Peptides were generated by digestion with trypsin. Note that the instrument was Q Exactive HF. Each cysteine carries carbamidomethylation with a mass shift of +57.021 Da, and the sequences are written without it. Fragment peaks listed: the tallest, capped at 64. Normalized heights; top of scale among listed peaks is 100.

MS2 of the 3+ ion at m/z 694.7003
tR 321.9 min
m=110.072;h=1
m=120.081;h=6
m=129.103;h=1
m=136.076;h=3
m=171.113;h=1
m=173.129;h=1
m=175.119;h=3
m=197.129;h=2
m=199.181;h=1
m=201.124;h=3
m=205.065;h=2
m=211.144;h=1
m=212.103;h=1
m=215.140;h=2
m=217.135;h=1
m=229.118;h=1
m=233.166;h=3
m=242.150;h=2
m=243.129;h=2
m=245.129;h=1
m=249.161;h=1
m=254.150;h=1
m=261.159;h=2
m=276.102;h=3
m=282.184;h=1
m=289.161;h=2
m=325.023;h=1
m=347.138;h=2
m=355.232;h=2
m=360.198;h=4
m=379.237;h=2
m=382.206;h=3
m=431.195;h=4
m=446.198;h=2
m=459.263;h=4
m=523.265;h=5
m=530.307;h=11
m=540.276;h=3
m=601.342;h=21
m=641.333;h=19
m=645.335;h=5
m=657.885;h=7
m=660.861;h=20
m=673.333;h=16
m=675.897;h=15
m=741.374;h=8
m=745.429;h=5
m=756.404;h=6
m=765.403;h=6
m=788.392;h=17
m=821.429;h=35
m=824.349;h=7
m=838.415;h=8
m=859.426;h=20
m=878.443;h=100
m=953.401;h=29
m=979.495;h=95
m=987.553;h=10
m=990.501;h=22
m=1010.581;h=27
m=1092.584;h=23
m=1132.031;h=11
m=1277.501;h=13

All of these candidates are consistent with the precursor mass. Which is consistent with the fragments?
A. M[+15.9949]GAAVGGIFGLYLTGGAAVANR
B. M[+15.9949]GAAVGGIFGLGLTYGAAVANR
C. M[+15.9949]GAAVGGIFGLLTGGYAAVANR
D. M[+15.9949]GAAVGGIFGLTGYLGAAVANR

(C)

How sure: secure, 99%
Peak assignments: imm F at 120.081, imm Y at 136.076, int(AV) at 171.113, y1 at 175.119, int(LT-H2O) at 197.129, b2 at 205.065, b3-CH4SO at 212.103, int(LT) at 215.140, int(IF-CO) at 233.166, int(AAV) at 242.150, int(IF) at 261.159, b3 at 276.102, y2 at 289.161, b4 at 347.138, y3 at 360.198, b5-CH4SO at 382.206, b5 at 446.198, y4 at 459.263, y5 at 530.307, y6 at 601.342, a8 at 645.335, b8 at 673.333, b9-CH4SO at 756.404, y8 at 821.429, b10-H2O at 859.426, y9 at 878.443, y10 at 979.495, b11 at 990.501, y11 at 1092.584